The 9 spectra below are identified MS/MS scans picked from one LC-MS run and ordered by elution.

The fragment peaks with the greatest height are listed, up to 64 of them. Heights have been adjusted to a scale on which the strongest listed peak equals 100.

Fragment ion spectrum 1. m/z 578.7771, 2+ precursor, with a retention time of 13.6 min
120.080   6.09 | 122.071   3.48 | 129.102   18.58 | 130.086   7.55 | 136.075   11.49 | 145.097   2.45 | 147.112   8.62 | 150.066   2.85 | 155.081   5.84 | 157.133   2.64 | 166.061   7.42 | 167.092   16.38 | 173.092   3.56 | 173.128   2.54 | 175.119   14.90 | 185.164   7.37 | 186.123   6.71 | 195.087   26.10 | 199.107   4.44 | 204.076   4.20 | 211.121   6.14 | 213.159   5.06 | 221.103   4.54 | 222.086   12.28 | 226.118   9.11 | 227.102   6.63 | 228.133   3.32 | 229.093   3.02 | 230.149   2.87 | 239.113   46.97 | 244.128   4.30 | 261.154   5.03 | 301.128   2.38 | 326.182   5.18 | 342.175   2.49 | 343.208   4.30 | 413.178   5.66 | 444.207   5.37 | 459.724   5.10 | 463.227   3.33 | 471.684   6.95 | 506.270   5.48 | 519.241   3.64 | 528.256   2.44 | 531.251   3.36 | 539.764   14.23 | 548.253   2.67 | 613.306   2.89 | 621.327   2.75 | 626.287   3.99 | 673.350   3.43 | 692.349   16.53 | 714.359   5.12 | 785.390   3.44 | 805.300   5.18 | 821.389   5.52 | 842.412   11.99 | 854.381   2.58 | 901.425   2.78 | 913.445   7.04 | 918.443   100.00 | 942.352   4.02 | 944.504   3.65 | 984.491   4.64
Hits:
1. THPQ[+0.9840]WYPAR, 0.99
Fragment matches:
  136.075 imm Y
  175.119 y1
  199.107 internal PQ[+0.9840]-CO
  211.121 a2
  221.103 b2-H2O
  227.102 internal PQ[+0.9840]
  239.113 b2
  326.182 y3-NH3
  343.208 y3
  413.178 internal PQ[+0.9840]W
  459.724 y7²⁺
  506.270 y4
  528.256 y8²⁺
  692.349 y5
  821.389 y6
  901.425 y7-NH3
  918.443 y7

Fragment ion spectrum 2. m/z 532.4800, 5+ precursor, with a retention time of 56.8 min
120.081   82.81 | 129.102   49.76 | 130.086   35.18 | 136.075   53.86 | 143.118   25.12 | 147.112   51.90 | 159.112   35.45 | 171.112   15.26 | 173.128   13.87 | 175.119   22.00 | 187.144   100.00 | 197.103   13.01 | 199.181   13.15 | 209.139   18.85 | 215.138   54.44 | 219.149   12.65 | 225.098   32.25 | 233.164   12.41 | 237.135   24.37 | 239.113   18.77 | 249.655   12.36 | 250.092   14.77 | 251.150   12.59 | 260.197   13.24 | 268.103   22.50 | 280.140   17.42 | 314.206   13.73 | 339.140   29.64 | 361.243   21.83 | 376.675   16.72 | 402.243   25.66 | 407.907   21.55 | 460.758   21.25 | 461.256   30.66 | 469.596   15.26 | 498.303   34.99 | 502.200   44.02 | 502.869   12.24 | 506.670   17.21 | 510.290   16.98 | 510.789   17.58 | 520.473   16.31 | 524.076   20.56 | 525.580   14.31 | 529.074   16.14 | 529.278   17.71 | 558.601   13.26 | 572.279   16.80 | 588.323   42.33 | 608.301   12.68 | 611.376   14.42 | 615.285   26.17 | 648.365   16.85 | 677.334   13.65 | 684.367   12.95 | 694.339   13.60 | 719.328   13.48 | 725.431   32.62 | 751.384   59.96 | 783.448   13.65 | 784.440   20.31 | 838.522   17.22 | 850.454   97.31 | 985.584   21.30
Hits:
1. [+43.0058]-SHAYIHSVQFSHHVFLNLHTLK, 0.99
Fragment matches:
  120.081 imm F
  129.102 y1-H2O
  130.086 y1-NH3
  136.075 imm Y
  147.112 y1
  249.655 y4²⁺
  250.092 b2-H2O
  260.197 y2
  268.103 b2
  339.140 b3
  361.243 y3
  376.675 b6²⁺
  407.907 y10³⁺
  498.303 y4
  502.200 b4
  525.580 b13³⁺
  529.074 precursor-NH3⁵⁺
  529.278 precursor-NH3⁵⁺ isotope
  558.601 b14³⁺
  611.376 y5
  615.285 b5
  719.328 b12²⁺
  725.431 y6
  838.522 y7
  985.584 y8

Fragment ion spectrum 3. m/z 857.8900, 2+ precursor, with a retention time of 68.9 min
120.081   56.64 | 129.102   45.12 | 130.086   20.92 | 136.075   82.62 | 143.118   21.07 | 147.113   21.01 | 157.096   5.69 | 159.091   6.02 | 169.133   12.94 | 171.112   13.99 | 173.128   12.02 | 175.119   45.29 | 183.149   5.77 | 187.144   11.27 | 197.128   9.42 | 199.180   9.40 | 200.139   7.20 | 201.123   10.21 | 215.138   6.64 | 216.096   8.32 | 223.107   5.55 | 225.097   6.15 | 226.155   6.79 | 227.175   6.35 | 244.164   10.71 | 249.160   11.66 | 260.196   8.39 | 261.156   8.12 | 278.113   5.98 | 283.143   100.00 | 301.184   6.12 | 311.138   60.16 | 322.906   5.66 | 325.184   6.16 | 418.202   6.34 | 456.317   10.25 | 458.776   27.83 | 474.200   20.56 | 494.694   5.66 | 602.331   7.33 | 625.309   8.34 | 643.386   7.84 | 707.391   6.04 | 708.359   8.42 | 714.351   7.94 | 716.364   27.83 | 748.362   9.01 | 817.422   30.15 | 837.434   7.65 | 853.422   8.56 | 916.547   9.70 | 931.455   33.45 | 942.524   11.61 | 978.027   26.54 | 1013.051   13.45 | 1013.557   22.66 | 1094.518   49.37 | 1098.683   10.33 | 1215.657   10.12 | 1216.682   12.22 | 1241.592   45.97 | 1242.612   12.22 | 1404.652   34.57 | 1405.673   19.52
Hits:
1. YFYFYNTGLQNQ[+0.9840]R, 0.85
2. YFYFYNTGLQN[+0.9840]QR, 0.10
Localization is not certain.
Fragment matches (first sequence):
  120.081 imm F
  136.075 imm Y
  143.118 internal GL-CO
  171.112 internal GL
  175.119 y1
  216.096 internal NT
  278.113 internal YN
  283.143 a2
  311.138 b2
  418.202 y3
  474.200 b3
  716.364 y6
  817.422 y7
  931.455 y8
  1094.518 y9
  1241.592 y10
  1404.652 y11

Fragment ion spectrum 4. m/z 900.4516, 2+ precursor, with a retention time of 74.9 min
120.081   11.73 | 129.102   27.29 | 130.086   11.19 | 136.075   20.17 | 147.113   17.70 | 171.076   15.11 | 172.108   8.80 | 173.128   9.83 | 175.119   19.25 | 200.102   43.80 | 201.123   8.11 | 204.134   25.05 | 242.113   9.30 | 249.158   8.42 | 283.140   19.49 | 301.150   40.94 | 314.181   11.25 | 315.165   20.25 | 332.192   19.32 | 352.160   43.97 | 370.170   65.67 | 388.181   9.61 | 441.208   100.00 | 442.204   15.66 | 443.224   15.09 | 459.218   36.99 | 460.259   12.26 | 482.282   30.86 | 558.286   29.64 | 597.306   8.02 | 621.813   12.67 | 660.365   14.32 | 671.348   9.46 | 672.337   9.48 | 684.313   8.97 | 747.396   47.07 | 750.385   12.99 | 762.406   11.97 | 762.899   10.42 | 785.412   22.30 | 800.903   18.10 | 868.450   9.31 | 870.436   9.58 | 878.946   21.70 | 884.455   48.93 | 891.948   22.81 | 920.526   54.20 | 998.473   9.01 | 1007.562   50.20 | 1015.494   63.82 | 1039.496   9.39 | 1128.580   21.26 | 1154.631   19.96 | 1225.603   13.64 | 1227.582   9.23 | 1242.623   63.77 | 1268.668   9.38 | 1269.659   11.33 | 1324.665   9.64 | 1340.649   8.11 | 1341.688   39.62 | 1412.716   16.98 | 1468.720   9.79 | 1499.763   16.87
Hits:
1. [+43.0058]-GVTSAVNIMHSSLQQGK, 0.99
Fragment matches:
  129.102 y1-H2O
  130.086 y1-NH3
  147.113 y1
  172.108 a2
  173.128 internal VT-CO
  200.102 b2
  201.123 internal VT
  204.134 y2
  283.140 b3-H2O
  301.150 b3
  314.181 y3-H2O
  315.165 y3-NH3
  332.192 y3
  370.170 b4-H2O
  388.181 b4
  441.208 b5-H2O
  443.224 y4-NH3
  459.218 b5
  558.286 b6
  621.813 y11²⁺
  660.365 y6
  671.348 y12²⁺
  747.396 y7
  750.385 y14²⁺
  785.412 b8
  800.903 y15²⁺
  884.455 y8
  891.948 precursor-NH3²⁺
  998.473 y9-NH3
  1015.494 y9
  1128.580 y10
  1225.603 y11-NH3
  1227.582 b12
  1242.623 y11
  1324.665 y12-NH3
  1340.649 b13
  1341.688 y12
  1412.716 y13
  1468.720 b14
  1499.763 y14

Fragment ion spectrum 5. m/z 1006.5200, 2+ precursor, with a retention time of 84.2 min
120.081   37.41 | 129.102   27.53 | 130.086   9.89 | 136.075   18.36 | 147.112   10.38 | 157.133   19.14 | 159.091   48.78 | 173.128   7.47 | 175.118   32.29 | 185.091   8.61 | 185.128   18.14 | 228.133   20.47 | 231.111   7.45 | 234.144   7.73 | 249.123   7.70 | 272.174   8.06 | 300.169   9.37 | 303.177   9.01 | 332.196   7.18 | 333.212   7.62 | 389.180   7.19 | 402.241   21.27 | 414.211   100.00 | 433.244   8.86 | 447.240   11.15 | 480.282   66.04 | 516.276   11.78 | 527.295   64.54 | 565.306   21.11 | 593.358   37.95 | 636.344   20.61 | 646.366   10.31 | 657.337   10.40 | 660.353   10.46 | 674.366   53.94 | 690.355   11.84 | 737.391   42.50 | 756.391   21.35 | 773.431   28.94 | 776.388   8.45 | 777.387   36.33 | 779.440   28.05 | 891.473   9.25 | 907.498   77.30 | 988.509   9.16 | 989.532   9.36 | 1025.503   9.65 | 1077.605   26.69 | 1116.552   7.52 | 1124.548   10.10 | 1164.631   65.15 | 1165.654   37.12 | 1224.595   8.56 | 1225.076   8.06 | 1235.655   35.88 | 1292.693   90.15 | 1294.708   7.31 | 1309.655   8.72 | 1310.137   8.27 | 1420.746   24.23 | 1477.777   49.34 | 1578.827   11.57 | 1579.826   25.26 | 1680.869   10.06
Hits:
1. AIFTTGQGASAVGLTAYVQR at M+1, 0.90
Fragment matches:
  120.081 imm F
  136.075 imm Y
  157.133 a2
  175.118 y1
  185.128 b2
  228.133 internal VQ
  231.111 internal FT-H2O
  249.123 internal FT
  303.177 y2
  332.196 b3
  402.241 y3
  433.244 b4
  516.276 b5-H2O
  565.306 y4
  636.344 y5
  737.391 y6
  776.388 b8
  777.387 b8 isotope
  907.498 y8
  989.532 y9-NH3
  1077.605 y10
  1164.631 y11
  1235.655 y12
  1292.693 y13
  1420.746 y14
  1477.777 y15
  1578.827 y16
  1579.826 y16 isotope

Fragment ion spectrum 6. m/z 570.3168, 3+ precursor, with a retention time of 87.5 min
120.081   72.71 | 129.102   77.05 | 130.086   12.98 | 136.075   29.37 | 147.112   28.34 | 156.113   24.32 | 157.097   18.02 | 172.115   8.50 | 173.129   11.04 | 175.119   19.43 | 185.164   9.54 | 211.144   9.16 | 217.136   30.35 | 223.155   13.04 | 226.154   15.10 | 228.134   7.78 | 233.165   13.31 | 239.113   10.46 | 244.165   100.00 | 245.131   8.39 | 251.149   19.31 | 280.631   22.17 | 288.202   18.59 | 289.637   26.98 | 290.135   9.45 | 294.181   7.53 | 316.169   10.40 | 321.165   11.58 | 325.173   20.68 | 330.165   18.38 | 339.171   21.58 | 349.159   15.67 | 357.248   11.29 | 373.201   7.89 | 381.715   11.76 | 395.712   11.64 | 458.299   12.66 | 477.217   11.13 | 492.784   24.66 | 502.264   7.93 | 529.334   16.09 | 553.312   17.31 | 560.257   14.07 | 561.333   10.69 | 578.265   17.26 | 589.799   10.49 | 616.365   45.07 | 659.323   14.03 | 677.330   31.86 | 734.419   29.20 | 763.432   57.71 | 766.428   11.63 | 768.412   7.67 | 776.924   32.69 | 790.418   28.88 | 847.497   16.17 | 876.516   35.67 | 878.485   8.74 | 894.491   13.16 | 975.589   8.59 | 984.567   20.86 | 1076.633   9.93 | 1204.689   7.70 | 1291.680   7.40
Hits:
1. [+43.0058]-LPGGHQTVLFSATLPK, 0.99
Fragment matches:
  120.081 imm F
  129.102 a1
  130.086 y1-NH3
  147.112 y1
  157.097 b1
  211.144 internal LP
  226.154 a2
  244.165 y2
  349.159 internal PGGH
  357.248 y3
  458.299 y4
  477.217 internal PGGHQ
  529.334 y5
  578.265 internal PGGHQT
  616.365 y6
  763.432 y7
  768.412 y15-NH3²⁺
  776.924 y15²⁺
  876.516 y8
  975.589 y9
  1076.633 y10
  1204.689 y11

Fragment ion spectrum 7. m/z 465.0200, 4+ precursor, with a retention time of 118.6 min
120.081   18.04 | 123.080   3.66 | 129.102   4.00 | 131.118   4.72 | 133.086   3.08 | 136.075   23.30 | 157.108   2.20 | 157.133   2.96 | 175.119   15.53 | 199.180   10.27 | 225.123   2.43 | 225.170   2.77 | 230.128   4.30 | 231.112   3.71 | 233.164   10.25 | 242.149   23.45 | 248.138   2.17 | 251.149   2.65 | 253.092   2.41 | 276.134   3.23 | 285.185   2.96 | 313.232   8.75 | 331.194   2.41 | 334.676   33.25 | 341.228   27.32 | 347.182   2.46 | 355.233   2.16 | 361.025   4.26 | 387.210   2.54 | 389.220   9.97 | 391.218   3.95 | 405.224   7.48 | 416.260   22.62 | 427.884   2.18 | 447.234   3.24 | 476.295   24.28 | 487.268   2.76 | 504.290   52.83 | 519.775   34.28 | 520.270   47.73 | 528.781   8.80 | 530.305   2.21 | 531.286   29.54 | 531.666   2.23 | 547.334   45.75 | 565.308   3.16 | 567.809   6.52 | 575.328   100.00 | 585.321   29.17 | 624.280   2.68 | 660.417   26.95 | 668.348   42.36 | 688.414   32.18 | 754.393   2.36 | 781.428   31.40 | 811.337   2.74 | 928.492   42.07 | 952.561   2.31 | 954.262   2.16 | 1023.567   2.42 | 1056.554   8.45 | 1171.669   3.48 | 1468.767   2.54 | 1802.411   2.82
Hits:
1. RLAYAIIQFLHDQLR, 0.90
Fragment matches:
  120.081 imm F
  136.075 imm Y
  157.108 y1-H2O
  175.119 y1
  242.149 internal IQ
  248.138 internal QF-CO
  251.149 internal LH
  253.092 internal HD
  276.134 internal QF
  313.232 a3
  334.676 y5²⁺
  341.228 b3
  355.233 internal IIQ
  391.218 y6²⁺
  416.260 y3
  476.295 a4
  487.268 b4-NH3
  504.290 b4
  519.775 y8-H2O²⁺
  520.270 y8-NH3²⁺
  528.781 y8²⁺
  530.305 b9-NH3²⁺
  531.286 y4
  547.334 a5
  575.328 b5
  585.321 y9²⁺
  660.417 a6
  668.348 y5
  688.414 b6
  781.428 y6
  928.492 y7
  1056.554 y8

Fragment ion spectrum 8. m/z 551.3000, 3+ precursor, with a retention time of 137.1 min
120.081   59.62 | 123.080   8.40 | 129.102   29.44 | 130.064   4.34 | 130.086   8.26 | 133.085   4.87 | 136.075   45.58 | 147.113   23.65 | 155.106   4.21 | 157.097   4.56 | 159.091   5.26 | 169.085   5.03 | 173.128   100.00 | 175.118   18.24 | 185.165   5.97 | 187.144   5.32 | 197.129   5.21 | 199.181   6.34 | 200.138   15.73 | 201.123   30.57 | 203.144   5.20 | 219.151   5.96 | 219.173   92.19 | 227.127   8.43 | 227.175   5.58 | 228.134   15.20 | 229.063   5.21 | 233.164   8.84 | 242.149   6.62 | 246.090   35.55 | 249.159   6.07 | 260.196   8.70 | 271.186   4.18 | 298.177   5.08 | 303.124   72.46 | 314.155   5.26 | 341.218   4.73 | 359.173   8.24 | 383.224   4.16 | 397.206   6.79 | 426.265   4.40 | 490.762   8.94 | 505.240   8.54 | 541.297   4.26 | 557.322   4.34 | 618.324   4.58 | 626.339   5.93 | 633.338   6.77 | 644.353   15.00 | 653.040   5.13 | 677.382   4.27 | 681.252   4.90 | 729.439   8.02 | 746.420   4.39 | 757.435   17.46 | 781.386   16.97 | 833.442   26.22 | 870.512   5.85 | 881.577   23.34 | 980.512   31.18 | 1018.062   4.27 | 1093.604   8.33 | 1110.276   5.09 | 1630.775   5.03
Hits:
1. SLMNLLFSLHVSYK, 0.99
Fragment matches:
  120.081 imm F
  129.102 y1-H2O
  130.086 y1-NH3
  136.075 imm Y
  147.113 y1
  173.128 a2
  201.123 b2
  314.155 b3-H2O
  341.218 internal NLL
  359.173 internal LMN
  397.206 y3
  490.762 y8²⁺
  633.338 y5
  746.420 y6
  833.442 y7
  980.512 y8
  1093.604 y9

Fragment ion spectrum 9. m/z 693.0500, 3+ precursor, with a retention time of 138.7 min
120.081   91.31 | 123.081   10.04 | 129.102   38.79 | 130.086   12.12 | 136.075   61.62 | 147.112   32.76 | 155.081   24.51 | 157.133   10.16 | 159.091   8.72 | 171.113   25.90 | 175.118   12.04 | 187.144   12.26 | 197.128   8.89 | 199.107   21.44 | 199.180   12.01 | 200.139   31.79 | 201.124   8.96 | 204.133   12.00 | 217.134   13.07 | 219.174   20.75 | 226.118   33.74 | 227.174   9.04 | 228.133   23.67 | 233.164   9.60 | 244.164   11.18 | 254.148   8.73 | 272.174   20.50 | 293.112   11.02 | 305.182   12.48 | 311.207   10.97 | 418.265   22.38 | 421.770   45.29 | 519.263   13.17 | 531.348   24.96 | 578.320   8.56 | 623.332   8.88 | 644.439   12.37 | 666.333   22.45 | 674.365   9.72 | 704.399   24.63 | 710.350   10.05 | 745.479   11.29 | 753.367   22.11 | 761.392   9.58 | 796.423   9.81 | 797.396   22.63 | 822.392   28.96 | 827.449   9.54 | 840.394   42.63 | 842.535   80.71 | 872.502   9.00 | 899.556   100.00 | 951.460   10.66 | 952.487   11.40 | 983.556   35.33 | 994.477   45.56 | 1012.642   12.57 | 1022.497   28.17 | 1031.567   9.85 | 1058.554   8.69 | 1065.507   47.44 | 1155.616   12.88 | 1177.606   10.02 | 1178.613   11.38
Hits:
1. [+43.0058]-PLQHFSSPGALGPTLLLTGK, 0.99
Fragment matches:
  120.081 imm F
  129.102 y1-H2O
  130.086 y1-NH3
  147.112 y1
  155.081 internal PG
  171.113 internal LG
  199.107 internal PT
  199.180 internal LL-CO
  201.124 y4-NH3²⁺
  204.133 y2
  226.118 internal PGA
  227.174 internal LL
  254.148 b2
  305.182 y3
  418.265 y4
  421.770 y8²⁺
  519.263 b4
  531.348 y5
  644.439 y6
  666.333 b5
  745.479 y7
  753.367 b6
  822.392 b7-H2O
  840.394 b7
  842.535 y8
  899.556 y9
  994.477 b9
  1012.642 y10
  1065.507 b10

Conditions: Taxon: Homo sapiens. Recorded for this sample: run type: fraction series; strain: HEK293; material: cells; dose: 1 mg peptide; fraction: 06. Digestion of the proteins employed trypsin. Ions fragmented via HCD.